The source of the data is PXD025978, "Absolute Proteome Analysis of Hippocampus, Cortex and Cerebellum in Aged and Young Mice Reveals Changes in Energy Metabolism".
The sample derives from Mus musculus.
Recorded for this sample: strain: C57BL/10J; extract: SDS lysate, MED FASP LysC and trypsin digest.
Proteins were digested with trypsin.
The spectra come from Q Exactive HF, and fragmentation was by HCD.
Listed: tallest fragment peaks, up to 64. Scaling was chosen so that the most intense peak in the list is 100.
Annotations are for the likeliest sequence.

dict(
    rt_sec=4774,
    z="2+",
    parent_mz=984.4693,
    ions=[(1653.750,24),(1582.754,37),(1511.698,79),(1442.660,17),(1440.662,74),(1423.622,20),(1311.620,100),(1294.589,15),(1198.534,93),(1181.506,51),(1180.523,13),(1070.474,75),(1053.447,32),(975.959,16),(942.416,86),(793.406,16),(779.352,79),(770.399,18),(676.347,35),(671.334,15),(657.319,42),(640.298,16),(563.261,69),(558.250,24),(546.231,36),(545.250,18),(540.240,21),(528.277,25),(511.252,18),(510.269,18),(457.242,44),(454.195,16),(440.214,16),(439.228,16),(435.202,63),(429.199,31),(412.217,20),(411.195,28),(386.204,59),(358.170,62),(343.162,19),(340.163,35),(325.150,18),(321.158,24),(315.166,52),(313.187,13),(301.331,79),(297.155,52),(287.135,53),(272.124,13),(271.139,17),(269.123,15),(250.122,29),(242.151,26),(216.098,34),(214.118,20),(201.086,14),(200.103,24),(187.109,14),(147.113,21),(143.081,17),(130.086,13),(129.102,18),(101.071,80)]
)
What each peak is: 147.113 is y_1 | 250.122 is y_2 | 321.158 is y_3 | 435.202 is y_4 | 563.261 is y_5 | 676.347 is y_6 | 779.352 is y_7 | 942.416 is y_8 | 1070.474 is y_9 | 1198.534 is y_10 | 1311.620 is y_11 | 1440.662 is y_12 | 1511.698 is y_13 | 187.109 is b_2 | 315.166 is b_3 | 386.204 is b_4 | 457.242 is b_5 | 528.277 is b_6 | 657.319 is b_7 | 770.399 is b_8 | 129.102 is y_1-18 | 130.086 is y_1-17 | 546.231 is y_5-17 | 1053.447 is y_9-17 | 1181.506 is y_10-17 | 1294.589 is y_11-17 | 1423.622 is y_12-17 | 297.155 is b_3-18 | 439.228 is b_5-18 | 440.214 is b_5-17 | 510.269 is b_6-18 | 511.252 is b_6-17 | 640.298 is b_7-17 | 975.959 is parent-17^2 | 143.081 is internal-AA | 200.103 is internal-QA | 201.086 is internal-AE | 214.118 is internal-AAA | 216.098 is internal-SQ | 242.151 is internal-LQ | 269.123 is internal-SQA-18 | 271.139 is internal-QAA | 272.124 is internal-AAE | 287.135 is internal-SQA | 343.162 is internal-AAAE | 358.170 is internal-SQAA | 101.071 is immonium Q
What it could be:
  VSQAAAELQQYCIQNACK [high, 99%]
Mods: none
Precursor mass error: -0.0 ppm
Share of listed intensity explained: 81%
Bond coverage: 16 of 17
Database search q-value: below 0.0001
Organism: Mus musculus
Measured neutral mass: 1966.924 Da
Residues the ladder does not order: V1-S2